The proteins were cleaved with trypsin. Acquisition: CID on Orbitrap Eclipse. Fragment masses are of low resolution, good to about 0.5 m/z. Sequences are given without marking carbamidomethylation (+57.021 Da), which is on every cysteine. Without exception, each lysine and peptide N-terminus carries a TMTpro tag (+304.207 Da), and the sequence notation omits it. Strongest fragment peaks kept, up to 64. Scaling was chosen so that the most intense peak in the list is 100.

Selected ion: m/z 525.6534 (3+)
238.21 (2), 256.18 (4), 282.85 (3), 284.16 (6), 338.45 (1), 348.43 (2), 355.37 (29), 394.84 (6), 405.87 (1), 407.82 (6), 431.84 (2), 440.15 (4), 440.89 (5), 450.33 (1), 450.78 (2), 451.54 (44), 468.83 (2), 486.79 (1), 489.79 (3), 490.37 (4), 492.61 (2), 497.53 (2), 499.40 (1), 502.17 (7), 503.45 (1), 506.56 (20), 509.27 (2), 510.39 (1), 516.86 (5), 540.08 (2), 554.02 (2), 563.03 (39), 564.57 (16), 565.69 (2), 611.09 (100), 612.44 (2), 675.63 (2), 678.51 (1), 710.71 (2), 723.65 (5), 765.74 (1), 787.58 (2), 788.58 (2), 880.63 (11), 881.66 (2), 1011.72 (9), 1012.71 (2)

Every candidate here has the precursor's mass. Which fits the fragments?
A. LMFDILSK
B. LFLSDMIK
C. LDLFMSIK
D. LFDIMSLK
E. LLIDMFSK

B, LFLSDMIK. Matched b and y ions by option: 2 for A, 9 for B, 4 for C, 5 for D and 1 for E.

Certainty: very high, 99%
Ions assigned: 451.54 is y1+, 563.03 is b7++, 564.57 is y2+, 880.63 is b5+, 1011.72 is b6+, 282.85 is y2++, 881.66 is b5+ isotope, 1012.71 is b6+ isotope, 565.69 is y2+ isotope